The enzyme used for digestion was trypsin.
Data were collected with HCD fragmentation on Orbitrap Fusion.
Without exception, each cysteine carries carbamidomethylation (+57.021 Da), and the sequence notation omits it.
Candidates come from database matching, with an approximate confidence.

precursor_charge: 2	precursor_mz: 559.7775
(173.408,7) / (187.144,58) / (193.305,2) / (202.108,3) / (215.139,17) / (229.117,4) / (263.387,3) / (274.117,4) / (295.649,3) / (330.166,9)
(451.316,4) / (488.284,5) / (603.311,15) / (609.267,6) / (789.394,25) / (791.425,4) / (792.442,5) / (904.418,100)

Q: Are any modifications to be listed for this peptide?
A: Yes. To report: deamidation on Q6.

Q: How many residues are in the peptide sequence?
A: 9 residues long.

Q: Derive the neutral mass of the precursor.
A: Taking the proton mass 1.00728 off the m/z and then multiplying by 2 gives 1117.540 Da.

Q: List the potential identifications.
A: {"TLDWDQ(deam)LAR": "fairly high, 95%"}

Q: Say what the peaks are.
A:
187.144: a2
215.139: b2
229.117: LD internal
330.166: b3
488.284: y4
603.311: y5
789.394: y6
904.418: y7

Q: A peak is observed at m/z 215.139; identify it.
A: m/z 215.139: b2, the first 2 residues (TL), charge 1+.

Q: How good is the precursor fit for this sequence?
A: Compared with the calculated m/z (559.7775), the error amounts to +0.1 ppm.

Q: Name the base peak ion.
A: m/z 904.418 is due to y7, that is, the last 7 residues (DWDQLAR), charge 1+.